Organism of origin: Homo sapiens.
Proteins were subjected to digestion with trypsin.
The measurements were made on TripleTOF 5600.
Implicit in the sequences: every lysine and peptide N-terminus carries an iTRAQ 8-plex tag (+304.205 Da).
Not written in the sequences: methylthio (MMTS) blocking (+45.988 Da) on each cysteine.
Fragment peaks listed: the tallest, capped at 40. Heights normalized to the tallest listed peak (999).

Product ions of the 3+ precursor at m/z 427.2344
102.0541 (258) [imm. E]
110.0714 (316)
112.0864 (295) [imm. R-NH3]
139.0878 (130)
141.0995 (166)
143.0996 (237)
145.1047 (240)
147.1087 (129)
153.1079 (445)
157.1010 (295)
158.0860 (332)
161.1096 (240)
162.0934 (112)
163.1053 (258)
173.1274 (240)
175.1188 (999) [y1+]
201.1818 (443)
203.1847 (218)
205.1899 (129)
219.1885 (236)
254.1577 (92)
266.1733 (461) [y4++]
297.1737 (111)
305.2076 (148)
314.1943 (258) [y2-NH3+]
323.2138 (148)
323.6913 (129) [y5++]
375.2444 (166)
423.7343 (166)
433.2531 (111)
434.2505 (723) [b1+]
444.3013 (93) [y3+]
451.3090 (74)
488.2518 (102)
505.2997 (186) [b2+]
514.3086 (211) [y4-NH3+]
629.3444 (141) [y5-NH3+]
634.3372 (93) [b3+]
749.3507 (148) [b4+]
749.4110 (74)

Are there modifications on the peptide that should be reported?
Nope.

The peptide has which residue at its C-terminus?
Arginine, symbol R.

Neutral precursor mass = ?
The calculation (m/z − 1.00728) × 3 returns 1278.681 Da.

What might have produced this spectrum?
EAEDSLRR [0.99]

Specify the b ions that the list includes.
b1, b2, b3 and b4.

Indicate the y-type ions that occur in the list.
y1, y3, y4 and y5.